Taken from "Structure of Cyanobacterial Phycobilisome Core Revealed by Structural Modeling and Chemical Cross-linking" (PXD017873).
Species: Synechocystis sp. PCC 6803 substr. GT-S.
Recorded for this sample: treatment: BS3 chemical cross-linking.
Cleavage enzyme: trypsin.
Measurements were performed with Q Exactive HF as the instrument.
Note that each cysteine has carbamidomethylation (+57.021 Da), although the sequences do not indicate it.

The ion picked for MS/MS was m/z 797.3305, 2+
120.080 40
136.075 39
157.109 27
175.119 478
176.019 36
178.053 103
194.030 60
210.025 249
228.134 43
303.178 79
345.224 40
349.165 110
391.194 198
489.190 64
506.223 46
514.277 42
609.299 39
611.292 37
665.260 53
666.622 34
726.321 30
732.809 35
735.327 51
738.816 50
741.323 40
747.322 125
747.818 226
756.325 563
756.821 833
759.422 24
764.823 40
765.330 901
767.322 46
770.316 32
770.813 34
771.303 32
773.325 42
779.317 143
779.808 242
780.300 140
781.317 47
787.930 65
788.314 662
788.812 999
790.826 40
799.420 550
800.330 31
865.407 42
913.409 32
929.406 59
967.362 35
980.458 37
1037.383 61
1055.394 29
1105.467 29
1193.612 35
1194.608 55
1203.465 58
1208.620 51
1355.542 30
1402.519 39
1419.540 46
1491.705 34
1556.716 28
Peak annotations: no ion series assigned
Likeliest peptide: not identified
Precursor neutral mass: 1592.646 Da